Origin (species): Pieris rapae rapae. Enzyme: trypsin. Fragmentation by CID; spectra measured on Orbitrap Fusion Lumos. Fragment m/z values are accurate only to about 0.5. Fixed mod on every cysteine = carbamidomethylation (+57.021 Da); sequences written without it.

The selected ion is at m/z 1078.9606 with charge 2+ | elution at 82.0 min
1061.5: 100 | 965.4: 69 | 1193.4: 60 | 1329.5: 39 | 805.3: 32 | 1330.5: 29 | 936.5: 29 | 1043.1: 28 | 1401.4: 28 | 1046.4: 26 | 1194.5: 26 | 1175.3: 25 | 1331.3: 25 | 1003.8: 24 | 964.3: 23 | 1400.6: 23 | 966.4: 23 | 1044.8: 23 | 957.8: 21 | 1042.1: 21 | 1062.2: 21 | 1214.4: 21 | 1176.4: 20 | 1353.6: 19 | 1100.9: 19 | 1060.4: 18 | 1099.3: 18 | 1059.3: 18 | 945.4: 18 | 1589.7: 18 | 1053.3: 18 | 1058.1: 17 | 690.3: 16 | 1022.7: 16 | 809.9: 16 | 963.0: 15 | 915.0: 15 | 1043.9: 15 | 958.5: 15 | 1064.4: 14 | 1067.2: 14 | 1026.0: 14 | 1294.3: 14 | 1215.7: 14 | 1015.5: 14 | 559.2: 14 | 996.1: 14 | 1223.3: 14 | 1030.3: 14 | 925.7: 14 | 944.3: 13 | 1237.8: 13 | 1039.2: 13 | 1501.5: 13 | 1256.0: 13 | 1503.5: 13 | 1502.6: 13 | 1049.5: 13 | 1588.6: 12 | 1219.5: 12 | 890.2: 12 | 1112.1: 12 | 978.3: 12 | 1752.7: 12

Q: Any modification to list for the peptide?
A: None to report.

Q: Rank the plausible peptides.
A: IEYYSTADDYMDMEGVVR - 0.99

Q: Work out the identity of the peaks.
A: 559.2 y5, 690.3 y6, 805.3 y7, 936.5 y8, 1214.4 y10, 1329.5 y11, 1400.6 y12, 1501.5 y13, 1588.6 y14, 957.8 y16++, 1330.5 y11 iso1, 1502.6 y13 iso1

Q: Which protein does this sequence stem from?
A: Chemosensory protein 19 (A0A5B8GTG9), residues 18 to 35.